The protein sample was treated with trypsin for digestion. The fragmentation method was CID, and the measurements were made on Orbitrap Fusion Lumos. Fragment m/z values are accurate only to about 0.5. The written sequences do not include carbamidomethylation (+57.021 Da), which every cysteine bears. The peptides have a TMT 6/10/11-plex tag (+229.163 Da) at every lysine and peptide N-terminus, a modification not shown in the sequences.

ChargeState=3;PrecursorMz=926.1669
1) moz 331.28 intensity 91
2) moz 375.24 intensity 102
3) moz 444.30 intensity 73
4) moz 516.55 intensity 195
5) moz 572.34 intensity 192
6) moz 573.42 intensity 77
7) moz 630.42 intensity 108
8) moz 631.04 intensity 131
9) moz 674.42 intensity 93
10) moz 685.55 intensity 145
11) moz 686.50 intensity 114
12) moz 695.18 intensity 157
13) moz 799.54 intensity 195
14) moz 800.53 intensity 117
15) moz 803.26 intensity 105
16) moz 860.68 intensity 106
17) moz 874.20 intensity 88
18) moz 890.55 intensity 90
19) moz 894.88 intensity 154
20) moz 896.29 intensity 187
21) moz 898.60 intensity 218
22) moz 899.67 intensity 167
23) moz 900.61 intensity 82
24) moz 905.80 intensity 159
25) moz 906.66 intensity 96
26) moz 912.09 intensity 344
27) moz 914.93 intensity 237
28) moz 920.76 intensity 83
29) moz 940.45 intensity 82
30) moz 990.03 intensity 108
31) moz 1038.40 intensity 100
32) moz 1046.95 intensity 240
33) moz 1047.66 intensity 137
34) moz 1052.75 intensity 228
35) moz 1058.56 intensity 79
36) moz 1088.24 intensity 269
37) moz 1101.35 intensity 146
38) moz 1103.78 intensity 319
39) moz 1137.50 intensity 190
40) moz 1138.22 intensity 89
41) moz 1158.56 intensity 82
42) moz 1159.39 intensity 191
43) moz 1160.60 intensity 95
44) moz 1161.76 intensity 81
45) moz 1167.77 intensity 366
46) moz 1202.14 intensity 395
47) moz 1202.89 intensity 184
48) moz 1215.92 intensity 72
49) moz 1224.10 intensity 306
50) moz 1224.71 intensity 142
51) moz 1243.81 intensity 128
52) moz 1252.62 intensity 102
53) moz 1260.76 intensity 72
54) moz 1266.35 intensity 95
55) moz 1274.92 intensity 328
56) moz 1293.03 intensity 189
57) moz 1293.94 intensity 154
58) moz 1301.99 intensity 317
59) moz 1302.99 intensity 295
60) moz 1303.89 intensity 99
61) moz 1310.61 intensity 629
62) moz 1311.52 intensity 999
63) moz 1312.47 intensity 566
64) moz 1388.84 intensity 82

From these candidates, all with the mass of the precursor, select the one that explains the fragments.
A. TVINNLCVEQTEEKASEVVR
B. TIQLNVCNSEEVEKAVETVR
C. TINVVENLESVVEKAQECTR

Candidate B: TIQLNVCNSEEVEKAVETVR. b and y ions with a match: 7 for A, 22 for B and 4 for C.

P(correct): 0.99
Peak assignments: 331.28 -> b1, 375.24 -> y3, 444.30 -> b2, 516.55 -> y7^2, 572.34 -> b3, 573.42 -> b3 isotope, 630.42 -> y9^2 or b9^2, 674.42 -> y6, 685.55 -> b4, 695.18 -> y10^2 or b10^2, 799.54 -> b5, 800.53 -> b5 isotope, 803.26 -> y12^2, 898.60 -> b6, 940.45 -> y14^2, 1046.95 -> y16^2, 1058.56 -> b7, 1137.50 -> b16^2, 1202.14 -> b17^2, 1224.10 -> y19^2, 1252.62 -> b18^2, 1301.99 -> b19^2, 1388.84 -> y10 or b10